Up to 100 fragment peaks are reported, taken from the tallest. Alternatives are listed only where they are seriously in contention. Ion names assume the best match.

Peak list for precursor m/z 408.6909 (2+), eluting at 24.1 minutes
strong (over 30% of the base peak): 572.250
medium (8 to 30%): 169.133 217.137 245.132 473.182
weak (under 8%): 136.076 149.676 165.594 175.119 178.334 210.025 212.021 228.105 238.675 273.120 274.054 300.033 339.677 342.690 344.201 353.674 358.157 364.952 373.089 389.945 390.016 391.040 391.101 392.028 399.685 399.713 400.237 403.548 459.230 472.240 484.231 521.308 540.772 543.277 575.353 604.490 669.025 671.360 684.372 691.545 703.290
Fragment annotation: 572.250 [y5], 245.132 [b2], 217.137 [a2], 473.182 [y4], 703.290 [y6], 344.201 [b3], 459.230 [b4], 399.685 [precursor-H2O 2+], 358.157 [y3]
Proposed peptide: LMVDMAH - 0.90
Modified residues: none
Calculated mass: 815.3670 Da
Error: +0.3 ppm
Explained intensity: 64%
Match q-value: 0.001
From protein: Serine hydroxymethyltransferase (glyA, P66803)
Position in protein: 194-200
Taxon: Staphylococcus aureus
Observed mass: 815.367 Da
Residues whose order the peaks leave open: M5-H7

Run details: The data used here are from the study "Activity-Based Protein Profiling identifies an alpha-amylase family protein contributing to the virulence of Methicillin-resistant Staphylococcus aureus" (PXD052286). Material from Staphylococcus aureus was analysed. Activity-based protein profiling was used to find active retaining glycosidases in methicillin-resistant Staphylococcus aureus as possible drug targets. Live USA300 JE2 cells were labelled with a cocktail of three biotinylated glycosidase probes or with DMSO vehicle, in three biological replicates, and the probe-bound proteins were enriched on streptavidin and identified by LC-MS/MS. Candidate enzymes were then tested by CRISPRi silencing for growth, biofilm formation and virulence. Sample details: strain: USA300 JE2; material: cells; medium: tryptic soy agar with 100 mM MgCl2; time: 24 h growth; extract: streptavidin enrichment of probe-labelled proteins. enzyme=trypsin. Spectra from LTQ Orbitrap, fragmentation method CID.